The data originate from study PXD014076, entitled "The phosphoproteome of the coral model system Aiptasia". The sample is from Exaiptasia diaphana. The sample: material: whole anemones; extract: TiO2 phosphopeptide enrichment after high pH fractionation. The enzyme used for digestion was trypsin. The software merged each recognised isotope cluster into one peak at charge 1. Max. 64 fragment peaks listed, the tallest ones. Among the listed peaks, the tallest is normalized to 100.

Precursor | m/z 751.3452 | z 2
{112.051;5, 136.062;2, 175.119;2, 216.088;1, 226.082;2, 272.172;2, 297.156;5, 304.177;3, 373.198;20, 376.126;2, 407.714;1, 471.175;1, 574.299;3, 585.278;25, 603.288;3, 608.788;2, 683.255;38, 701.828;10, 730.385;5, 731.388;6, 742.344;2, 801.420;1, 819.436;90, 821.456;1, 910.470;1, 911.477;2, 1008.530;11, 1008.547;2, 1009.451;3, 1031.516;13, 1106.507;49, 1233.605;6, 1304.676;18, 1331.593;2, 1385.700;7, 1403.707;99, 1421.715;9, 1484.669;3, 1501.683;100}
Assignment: RFS(+79.97)PDPPYSSIR
Reliability: probable
PTMs: phosphorylation on S3; Mass error: -0.3 ppm; Cleavages seen: 4 of 11; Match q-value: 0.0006
Annotation:
- p, 1501.683
- y7, 819.436
- b5, 683.255
- b5-H3PO4, 585.278
- b3-H3PO4, 373.198
- y9, 1031.516
- b2, 304.177
- y1, 175.119
- p-H2O^2, 742.344
- y7-H2O, 801.420
- b3, 471.175